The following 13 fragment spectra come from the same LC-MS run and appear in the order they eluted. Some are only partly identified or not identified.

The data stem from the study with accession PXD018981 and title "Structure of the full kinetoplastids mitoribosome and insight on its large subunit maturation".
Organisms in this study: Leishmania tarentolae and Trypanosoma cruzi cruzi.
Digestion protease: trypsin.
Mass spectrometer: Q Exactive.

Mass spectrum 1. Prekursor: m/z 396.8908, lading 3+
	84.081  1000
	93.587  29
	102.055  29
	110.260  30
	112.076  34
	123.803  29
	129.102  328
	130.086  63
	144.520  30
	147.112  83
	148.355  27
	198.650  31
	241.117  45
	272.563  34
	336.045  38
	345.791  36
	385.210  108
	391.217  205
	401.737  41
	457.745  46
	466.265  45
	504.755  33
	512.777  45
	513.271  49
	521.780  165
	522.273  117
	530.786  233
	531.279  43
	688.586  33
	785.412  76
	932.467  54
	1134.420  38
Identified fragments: y1 at 147.112, y9 at 932.467, y10++ at 530.786, b2++ at 129.102, b10++ at 521.780, y1-NH3 at 130.086, y10-NH3++ at 522.273, b10-H2O++ at 512.777, b10-NH3++ at 513.271, precursor-NH3+++ at 391.217, immonium K-NH3 at 84.081, immonium E at 102.055
Best candidate: KKADGTEVNVK
Est. probability: 0.65
Competing matches: another sequence or form 0.35

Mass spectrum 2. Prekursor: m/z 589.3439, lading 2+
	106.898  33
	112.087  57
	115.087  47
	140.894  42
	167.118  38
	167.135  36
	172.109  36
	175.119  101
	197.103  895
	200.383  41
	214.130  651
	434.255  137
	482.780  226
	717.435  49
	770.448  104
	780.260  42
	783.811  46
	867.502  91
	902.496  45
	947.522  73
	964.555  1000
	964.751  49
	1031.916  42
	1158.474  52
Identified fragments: y1 at 175.119, y8 at 964.555, y8++ at 482.780, b2 at 214.130, y8-NH3 at 947.522, b2-NH3 at 197.103, immonium R-NH3 at 112.087
Best candidate: GRSVLQKFSR
Est. probability: 0.35
Competing matches: another sequence or form 0.65

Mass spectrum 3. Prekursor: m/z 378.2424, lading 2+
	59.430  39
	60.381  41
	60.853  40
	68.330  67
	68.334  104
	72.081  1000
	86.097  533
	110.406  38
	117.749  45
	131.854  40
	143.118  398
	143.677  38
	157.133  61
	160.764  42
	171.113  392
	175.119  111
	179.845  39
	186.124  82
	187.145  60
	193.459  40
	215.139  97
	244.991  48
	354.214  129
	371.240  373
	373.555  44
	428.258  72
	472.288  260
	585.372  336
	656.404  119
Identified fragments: y1 at 175.119, y3 at 371.240, y4 at 472.288, y5 at 585.372, y6 at 656.404, b2 at 171.113, y3-NH3 at 354.214, a2 at 143.118, IT-CO internal at 187.145, IT internal at 215.139, immonium V at 72.081, immonium L/I at 86.097
Best candidate: VAITPVR
Est. probability: 0.90
Competing matches: none
Share of listed intensity explained: 81%
Cleavages seen: 5 of 6
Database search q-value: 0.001
Order not fixed by the main ion series: P5-V6

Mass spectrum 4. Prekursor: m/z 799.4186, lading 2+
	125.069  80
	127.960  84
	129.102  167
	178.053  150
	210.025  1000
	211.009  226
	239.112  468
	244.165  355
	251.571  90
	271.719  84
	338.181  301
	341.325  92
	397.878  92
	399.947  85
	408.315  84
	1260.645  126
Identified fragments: y2 at 244.165, y11 at 1260.645, b2 at 239.112, b3 at 338.181, y1-H2O at 129.102
Best candidate: THVLEDNTVTMIPK
Est. probability: 0.60
Competing matches: another sequence or form 0.40

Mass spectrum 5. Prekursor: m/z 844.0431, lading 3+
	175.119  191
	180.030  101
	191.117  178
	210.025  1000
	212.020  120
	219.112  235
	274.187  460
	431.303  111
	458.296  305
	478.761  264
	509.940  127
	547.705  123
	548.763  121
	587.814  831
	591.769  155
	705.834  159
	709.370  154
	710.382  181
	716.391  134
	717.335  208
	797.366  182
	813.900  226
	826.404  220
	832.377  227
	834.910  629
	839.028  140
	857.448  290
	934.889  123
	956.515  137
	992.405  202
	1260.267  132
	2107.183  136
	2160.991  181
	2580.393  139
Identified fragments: y1 at 175.119, y2 at 274.187, y8 at 832.377, y9 at 992.405, b7 at 797.366, b10++ at 591.769, b12++ at 705.834
Best candidate: MADKDVHQWAVEQC(+57.02)ADGEADVR
Est. probability: 0.90
Competing matches: none
Share of listed intensity explained: 19%
Cleavages seen: 7 of 21
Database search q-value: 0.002
Order not fixed by the main ion series: M1-H7, Q8-A10, V11-E12, A15-D20

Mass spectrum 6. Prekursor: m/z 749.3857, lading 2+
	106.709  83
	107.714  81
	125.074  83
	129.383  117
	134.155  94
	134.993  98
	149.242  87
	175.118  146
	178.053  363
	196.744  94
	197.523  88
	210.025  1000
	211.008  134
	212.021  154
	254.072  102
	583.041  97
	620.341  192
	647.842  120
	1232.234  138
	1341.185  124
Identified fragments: no assignments
Best candidate: not identified

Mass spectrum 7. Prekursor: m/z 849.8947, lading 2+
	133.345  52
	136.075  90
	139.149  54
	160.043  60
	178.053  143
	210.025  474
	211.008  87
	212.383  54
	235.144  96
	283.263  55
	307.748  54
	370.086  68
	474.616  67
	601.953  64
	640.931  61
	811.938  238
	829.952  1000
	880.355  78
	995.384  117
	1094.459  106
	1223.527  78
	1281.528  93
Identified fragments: y7 at 880.355, y8 at 995.384, y9 at 1094.459, a2 at 235.144, immonium Y at 136.075
Best candidate: YVTLQVDMGEEQMR
Est. probability: 0.60
Competing matches: another sequence or form 0.40

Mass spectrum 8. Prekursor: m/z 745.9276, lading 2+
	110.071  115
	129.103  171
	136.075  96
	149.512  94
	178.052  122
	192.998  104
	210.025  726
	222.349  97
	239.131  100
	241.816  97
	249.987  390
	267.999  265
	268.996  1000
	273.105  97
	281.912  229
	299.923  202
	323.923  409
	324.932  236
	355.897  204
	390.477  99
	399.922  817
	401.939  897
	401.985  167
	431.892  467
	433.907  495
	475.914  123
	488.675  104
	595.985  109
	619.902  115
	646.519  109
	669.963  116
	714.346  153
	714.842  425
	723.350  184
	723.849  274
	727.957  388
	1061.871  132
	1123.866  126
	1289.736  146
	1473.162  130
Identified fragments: no assignments
Best candidate: no peptide assigned

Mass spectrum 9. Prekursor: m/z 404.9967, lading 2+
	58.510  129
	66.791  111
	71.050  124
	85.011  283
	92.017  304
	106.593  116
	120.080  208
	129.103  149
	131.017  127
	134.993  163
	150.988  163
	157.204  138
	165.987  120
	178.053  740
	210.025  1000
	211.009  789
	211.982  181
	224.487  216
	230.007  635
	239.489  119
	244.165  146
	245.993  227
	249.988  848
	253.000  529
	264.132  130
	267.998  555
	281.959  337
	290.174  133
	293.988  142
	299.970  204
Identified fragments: no assignments
Best candidate: no reliable match

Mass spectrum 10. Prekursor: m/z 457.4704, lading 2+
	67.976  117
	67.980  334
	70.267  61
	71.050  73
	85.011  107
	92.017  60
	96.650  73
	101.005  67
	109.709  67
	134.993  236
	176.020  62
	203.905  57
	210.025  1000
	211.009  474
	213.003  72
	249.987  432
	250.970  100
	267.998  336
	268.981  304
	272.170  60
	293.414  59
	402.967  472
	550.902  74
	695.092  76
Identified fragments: no assignments
Best candidate: unidentified

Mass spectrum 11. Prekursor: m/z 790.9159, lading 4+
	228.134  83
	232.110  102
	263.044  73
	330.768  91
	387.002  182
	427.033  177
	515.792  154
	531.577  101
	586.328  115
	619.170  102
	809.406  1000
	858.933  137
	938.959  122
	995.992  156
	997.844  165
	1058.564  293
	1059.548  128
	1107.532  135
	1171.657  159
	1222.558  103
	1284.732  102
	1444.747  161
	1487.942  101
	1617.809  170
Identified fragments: no assignments
Best candidate: unknown

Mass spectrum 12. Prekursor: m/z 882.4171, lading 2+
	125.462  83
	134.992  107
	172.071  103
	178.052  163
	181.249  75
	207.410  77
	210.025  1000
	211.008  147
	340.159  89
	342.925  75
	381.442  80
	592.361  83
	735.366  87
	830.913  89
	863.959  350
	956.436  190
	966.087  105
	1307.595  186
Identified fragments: y8 at 956.436, y11 at 1307.595, b2 at 172.071, b4-H2O at 340.159
Best candidate: GNVSVFGFPFSDESFK
Est. probability: 0.60
Competing matches: another sequence or form 0.40

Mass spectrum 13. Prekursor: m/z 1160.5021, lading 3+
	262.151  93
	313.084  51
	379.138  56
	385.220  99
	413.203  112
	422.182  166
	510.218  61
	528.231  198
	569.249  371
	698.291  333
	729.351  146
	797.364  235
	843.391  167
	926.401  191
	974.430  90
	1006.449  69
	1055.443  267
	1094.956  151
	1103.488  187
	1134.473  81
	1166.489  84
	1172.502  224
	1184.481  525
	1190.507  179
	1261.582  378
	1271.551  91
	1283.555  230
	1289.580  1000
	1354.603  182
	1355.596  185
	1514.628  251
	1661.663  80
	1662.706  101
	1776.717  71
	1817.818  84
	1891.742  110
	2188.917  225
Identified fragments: no assignments
Best candidate: unknown